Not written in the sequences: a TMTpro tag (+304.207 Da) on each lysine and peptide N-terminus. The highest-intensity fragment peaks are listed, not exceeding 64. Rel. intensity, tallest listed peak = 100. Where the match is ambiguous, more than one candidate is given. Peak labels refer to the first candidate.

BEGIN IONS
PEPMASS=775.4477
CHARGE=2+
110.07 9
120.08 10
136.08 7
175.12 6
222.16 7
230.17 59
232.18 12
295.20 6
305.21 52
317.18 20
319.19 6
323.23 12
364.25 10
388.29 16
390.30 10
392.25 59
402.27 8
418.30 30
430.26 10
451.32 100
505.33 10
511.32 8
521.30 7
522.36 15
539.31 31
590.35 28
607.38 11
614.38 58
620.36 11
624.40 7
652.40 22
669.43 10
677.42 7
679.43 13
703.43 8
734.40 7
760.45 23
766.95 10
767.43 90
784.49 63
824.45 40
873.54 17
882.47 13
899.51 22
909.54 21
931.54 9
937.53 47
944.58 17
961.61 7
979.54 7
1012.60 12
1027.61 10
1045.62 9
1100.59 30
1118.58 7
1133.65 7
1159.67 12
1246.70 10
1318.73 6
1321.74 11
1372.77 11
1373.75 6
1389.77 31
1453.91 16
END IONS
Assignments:
- 451.32: y_1
- 522.36: y_2
- 669.43: y_3
- 392.25: b_1
- 505.33: b_2
- 620.36: b_3
- 734.40: b_4
- 652.40: y_3-NH3
- 364.25: a_1
- 120.08: immonium F
- 305.21: intact tag
Possible sequences: {"SLDNFFAK": "99%"}
Chemical formula: C60[13C]14H114N12[15N]4O19; Calculated monoisotopic mass: 1548.8797 Da; Protein: Protein CDV3 (Cdv3, Q4VAA2); Species: Mus musculus; Neutral mass: 1548.881 Da

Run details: Sample source (organism): Mus musculus. Sample conditions: strain: C57BL/6J; genotype: wild type; mixed in run: ages 6, 15, 24 and 30 months. The peptides result from digestion with trypsin. The peptides were measured on Orbitrap Fusion Lumos.